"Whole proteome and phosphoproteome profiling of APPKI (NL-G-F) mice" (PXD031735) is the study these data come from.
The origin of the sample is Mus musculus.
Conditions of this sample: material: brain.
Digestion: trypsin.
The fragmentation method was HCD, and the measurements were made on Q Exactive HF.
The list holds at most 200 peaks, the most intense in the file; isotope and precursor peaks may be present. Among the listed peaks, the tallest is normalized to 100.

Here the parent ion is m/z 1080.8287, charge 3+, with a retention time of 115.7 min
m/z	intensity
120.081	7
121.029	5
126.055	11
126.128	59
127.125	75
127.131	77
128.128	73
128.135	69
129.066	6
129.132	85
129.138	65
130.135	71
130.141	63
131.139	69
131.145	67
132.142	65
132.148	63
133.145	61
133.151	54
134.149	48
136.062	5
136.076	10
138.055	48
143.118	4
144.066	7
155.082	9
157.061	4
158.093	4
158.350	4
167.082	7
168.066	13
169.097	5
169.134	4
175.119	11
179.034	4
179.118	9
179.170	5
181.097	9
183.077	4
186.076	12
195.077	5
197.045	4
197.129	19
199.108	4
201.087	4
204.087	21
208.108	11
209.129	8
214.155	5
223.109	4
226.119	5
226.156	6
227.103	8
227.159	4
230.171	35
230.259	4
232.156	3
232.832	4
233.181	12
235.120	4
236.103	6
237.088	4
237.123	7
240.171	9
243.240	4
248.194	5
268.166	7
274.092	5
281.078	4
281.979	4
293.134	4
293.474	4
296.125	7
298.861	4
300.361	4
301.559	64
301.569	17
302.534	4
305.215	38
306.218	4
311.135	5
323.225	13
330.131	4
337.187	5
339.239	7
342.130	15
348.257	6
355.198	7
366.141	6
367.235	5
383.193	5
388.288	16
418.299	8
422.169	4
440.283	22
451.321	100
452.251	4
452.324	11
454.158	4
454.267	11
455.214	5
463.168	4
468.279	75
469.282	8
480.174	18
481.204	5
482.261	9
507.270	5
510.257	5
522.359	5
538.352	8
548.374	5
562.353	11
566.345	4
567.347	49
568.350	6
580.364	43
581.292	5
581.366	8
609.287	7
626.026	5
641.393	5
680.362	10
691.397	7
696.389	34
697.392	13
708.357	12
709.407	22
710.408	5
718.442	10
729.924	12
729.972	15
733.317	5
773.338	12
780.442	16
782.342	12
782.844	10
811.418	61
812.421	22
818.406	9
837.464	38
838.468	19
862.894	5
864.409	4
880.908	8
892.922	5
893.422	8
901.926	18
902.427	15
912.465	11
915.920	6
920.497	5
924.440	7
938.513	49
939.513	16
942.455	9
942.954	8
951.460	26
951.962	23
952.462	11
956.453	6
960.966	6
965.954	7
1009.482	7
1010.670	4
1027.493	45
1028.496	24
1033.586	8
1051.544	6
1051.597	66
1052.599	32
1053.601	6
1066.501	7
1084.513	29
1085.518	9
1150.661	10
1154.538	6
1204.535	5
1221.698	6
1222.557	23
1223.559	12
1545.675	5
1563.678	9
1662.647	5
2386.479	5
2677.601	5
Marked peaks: [(126.128, "reporter"), (127.125, "reporter"), (127.131, "reporter"), (128.128, "reporter"), (128.135, "reporter"), (129.066, "int GA"), (129.132, "reporter"), (129.138, "reporter"), (130.135, "reporter"), (130.141, "reporter"), (131.139, "reporter"), (131.145, "reporter"), (132.142, "reporter"), (132.148, "reporter"), (133.145, "reporter"), (133.151, "reporter"), (134.149, "reporter"), (136.076, "imm Y"), (183.077, "int AE-H2O"), (199.108, "int PE-CO"), (201.087, "int AE"), (227.103, "int PE"), (305.215, "whole tag"), (306.218, "whole tag 13C"), (330.131, "int AEE"), (342.130, "int PED"), (440.283, "a1+"), (451.321, "y1+"), (452.324, "y1+ 13C"), (455.214, "int PEDL"), (468.279, "b1+"), (469.282, "b1+ 13C"), (562.353, "y2-H2O+"), (567.347, "b2+"), (568.350, "b2+ 13C"), (580.364, "y2+"), (581.366, "y2+ 13C"), (691.397, "y3-H2O+"), (696.389, "b3+"), (697.392, "b3+ 13C"), (709.407, "y3+"), (710.408, "y3+ 13C"), (780.442, "y4+"), (811.418, "b4+"), (812.421, "b4+ 13C"), (837.464, "y5+"), (838.468, "y5+ 13C"), (912.465, "b5+"), (920.497, "y6-H2O+"), (938.513, "y6+"), (939.513, "y6+ 13C"), (1009.482, "b6-H2O+"), (1027.493, "b6+"), (1028.496, "b6+ 13C"), (1033.586, "y7-H2O+"), (1051.597, "y7+"), (1052.599, "y7+ 13C"), (1053.601, "y7+ 13C2"), (1066.501, "b7-H2O+"), (1084.513, "b7+"), (1085.518, "b7+ 13C"), (1150.661, "y8+"), (1221.698, "y9+")]
Best match: (tmtpro)-YVEDTDGS(ph)S(ph)PEDLM(ox)AVLTGAEEK(tmtpro)
Match probability: 90%
Could also be: none
PTMs: a TMTpro tag on the N-terminus, phosphorylation on S8, phosphorylation on S9, oxidation on M14 and a TMTpro tag on K23; Elemental formula: C119[13C]14H214N26[15N]4O56P2S; Precursor error: +8.5 ppm; Explained intensity: 66%; Cleavages seen: 16 of 22; From protein: Reticulon-3 (Rtn3, Q9ES97); Neutral mass: 3239.464 Da